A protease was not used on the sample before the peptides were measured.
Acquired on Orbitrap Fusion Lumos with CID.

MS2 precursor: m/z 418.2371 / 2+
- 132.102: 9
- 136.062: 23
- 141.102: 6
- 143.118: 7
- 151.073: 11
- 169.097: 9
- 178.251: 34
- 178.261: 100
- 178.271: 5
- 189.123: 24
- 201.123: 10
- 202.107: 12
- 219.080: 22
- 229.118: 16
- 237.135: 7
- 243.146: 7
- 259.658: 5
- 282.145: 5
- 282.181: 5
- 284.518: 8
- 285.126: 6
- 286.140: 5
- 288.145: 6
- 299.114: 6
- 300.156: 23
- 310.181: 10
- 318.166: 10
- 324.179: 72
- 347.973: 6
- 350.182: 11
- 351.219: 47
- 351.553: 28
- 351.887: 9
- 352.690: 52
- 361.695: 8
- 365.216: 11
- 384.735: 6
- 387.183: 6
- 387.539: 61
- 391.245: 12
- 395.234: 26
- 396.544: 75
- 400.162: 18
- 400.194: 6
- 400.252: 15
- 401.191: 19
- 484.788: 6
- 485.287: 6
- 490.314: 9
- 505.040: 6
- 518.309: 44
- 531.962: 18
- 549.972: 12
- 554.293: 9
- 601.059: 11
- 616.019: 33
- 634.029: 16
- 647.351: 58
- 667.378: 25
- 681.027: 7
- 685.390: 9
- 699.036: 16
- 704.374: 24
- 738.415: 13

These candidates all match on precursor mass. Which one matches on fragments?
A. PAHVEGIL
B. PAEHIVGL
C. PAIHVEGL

C, which is PAIHVEGL. The counts of b and y ions that match are 6 for A, 9 for B and 14 for C.

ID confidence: firm, 99%
Peak assignments: 132.102 y1, 141.102 a2, 169.097 b2, 189.123 y2, 259.658 b5 2+, 282.181 b3, 286.140 int VEG, 300.156 y3-H2O, 318.166 y3, 324.179 b6 2+, 352.690 b7 2+, 490.314 a5, 518.309 b5, 554.293 y5, 647.351 b6, 667.378 y6, 704.374 b7, 738.415 y7